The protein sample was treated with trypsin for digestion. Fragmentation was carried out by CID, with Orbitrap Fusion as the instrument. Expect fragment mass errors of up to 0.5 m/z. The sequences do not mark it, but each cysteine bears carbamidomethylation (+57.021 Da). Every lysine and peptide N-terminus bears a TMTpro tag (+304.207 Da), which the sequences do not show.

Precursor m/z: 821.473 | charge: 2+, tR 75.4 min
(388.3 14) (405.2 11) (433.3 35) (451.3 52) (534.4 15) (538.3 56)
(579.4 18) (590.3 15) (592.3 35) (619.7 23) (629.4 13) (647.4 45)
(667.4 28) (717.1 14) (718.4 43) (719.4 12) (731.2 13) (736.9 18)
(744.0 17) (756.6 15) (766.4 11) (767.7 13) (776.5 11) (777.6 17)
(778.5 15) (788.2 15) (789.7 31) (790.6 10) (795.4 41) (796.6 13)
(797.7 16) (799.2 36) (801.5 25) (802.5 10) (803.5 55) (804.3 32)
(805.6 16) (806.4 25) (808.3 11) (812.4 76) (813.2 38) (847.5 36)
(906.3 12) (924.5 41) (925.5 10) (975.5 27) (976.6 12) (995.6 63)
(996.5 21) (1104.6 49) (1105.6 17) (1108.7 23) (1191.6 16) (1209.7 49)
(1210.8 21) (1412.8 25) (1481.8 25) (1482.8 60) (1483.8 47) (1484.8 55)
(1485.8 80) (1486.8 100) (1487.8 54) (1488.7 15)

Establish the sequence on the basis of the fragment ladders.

Precursor at m/z 821.473 and 2+, hence neutral mass 1640.931 Da.

y-ion series, C-terminus onward, starting at 19.018 (water plus a proton):
y1 451.3: +432.3 = K(+304.21)
y2 538.3: +87.0 = S
y3 667.4: +129.1 = E
y4 795.4: +128.0 = Q
y5 924.5: +129.1 = E
y6 995.6: +71.1 = A
y7 1108.7: +113.1 = L/I
y8 1209.7: +101.0 = T
Subtracting the last y ion from MH+: 432.2 = Q with the terminal +304.21

b series, read from the N-terminus, starting from a proton (1.007):
b1 433.3: +432.3 = Q with the terminal +304.21
b2 534.4: +101.1 = T
b3 647.4: +113.0 = L/I
b4 718.4: +71.0 = A
b5 847.5: +129.1 = E
b6 975.5: +128.0 = Q
b7 1104.6: +129.1 = E
b8 1191.6: +87.0 = S
Remaining mass between the last b ion and MH+ - H2O: 432.3 = K(+304.21)

The matched peptide is QTIAEQESK, calculated mass 1640.923 Da. These steps cannot tell L from I.

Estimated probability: 99%
Fragment matches: 405.2: a1+ | 433.3: b1+ | 451.3: y1+ | 534.4: b2+ | 538.3: y2+ | 629.4: b3-H2O+ | 647.4: b3+ | 667.4: y3+ | 718.4: b4+ | 719.4: b4+ 13C | 795.4: y4+ | 812.4: parent-H2O++ | 847.5: b5+ | 924.5: y5+ | 925.5: y5+ 13C | 975.5: b6+ | 976.6: b6+ 13C | 995.6: y6+ | 996.5: y6+ 13C | 1104.6: b7+ | 1105.6: b7+ 13C | 1108.7: y7+ | 1191.6: b8+ | 1209.7: y8+ | 1210.8: y8+ 13C